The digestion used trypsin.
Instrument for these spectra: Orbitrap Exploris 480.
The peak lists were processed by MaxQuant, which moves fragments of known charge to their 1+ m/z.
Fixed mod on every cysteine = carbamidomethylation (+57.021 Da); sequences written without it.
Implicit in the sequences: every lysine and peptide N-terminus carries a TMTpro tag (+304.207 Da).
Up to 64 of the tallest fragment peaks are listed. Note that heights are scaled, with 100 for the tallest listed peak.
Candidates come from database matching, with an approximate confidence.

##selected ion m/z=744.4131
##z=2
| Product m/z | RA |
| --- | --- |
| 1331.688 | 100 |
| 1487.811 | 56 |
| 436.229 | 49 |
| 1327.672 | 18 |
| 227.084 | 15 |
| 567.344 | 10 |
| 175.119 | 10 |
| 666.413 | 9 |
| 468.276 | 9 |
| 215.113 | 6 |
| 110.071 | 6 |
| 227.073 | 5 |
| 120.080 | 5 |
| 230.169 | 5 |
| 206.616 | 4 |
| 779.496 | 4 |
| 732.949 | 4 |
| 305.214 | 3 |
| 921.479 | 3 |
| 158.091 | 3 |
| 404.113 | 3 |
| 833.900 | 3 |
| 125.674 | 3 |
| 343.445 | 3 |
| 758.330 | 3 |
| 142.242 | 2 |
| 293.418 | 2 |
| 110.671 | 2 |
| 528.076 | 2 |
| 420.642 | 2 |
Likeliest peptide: YVVLGTDGFGR
Estimated confidence: confident, 99%
Other possibilities: none close
Modified residues: only the fixed ones | Formula: C62[13C]7H107N15[15N]2O19 | Precursor mass error: +0.8 ppm | Share of listed intensity explained: 48% | Measured neutral mass: 1486.812 Da
Identified fragments:
m/z 120.080: imm. F
m/z 158.091: y1-NH3+
m/z 175.119: y1+
m/z 215.113: y2-NH3+
m/z 305.214: tag ion
m/z 436.229: y4+
m/z 468.276: b1+
m/z 567.344: b2+
m/z 666.413: b3+
m/z 779.496: b4+
m/z 921.479: y9+
m/z 1487.811: parent+